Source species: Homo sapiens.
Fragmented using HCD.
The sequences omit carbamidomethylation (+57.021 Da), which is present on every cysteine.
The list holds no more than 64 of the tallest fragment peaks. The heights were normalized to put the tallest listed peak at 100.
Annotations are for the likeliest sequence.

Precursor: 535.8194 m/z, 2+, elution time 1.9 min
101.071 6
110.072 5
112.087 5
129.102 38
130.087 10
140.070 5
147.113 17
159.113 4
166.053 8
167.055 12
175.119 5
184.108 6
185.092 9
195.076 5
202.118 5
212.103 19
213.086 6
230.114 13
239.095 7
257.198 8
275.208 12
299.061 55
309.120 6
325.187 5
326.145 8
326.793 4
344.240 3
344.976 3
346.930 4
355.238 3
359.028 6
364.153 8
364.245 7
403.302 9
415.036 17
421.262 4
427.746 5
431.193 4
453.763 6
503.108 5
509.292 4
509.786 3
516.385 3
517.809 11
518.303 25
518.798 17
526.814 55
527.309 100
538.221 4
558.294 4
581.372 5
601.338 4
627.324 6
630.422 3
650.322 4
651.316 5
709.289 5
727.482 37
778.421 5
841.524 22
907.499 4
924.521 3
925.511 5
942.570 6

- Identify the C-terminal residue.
  Lysine [K].

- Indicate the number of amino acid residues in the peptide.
  The peptide is 9 residues long.

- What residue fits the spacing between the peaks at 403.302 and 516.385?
  The step is 113.083; leucine or isoleucine (L/I) has residue mass 113.084 and matches it.

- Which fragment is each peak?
  y1 +K at 147.113; y2 +K at 275.208; y3 +K at 403.302; y4 +I at 516.385; y5 +N at 630.422; y6 +P at 727.482; y6++ at 364.245; y7 +N at 841.524; y7++ at 421.262; y8 +T at 942.570; b2 +QT at 230.114; b8 at 924.521; y1-H2O at 129.102; y1-NH3 at 130.087; y2-H2O at 257.198; b2-H2O at 212.103; b2-NH3 at 213.086; b3-H2O at 326.145; b5-NH3 at 538.221; b6-H2O at 650.322; b6-NH3 at 651.316; b7-H2O at 778.421; b8-NH3 at 907.499; b8-H2O++ at 453.763; a1 at 101.071; a2 at 202.118; prec-H2O++ at 526.814; prec-NH3++ at 527.309; internal PNI at 325.187; internal PNIKK at 581.372

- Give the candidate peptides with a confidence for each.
  1. QTNPNIKKK, near certain